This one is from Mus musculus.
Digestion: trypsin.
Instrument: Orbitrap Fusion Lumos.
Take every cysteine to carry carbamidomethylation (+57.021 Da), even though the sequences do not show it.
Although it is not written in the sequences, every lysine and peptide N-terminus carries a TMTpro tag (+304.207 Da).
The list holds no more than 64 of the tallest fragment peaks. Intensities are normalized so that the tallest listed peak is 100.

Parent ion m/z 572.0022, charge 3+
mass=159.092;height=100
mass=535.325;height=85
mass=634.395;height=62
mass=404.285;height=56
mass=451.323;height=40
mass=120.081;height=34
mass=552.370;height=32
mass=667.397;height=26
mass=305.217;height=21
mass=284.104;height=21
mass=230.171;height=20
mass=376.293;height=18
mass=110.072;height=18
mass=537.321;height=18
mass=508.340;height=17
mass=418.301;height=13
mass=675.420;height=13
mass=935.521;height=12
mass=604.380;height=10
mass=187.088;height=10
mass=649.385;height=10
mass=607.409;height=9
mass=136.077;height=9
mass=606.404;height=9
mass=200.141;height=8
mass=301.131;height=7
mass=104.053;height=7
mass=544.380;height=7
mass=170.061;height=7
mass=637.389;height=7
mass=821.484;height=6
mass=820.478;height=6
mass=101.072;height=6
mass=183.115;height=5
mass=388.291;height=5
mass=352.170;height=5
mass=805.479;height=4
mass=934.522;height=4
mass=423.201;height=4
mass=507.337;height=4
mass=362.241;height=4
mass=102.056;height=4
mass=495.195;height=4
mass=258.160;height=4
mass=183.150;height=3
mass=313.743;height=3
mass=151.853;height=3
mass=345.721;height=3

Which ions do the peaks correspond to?
  104.053 immonium M
  159.092 immonium W
  301.131 int WN
  305.217 cleaved tag
  376.293 a1
  404.285 b1
  451.323 y1
  535.325 b2
  552.370 y2
  606.404 a3
  634.395 b3
  649.385 y3-H2O
  667.397 y3
  820.478 b4
  934.522 b5

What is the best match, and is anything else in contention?
  VMVWNLDTK (99%)

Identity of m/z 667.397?
Ion: y3. m/z: 667.397. Corresponds to the last 3 residues (DTK), charge 1+.

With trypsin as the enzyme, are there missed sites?
Zero.

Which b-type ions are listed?
b1, b2, b3, b4 and b5.

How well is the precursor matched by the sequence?
Theoretical m/z = 572.0000, thus error = +3.9 ppm.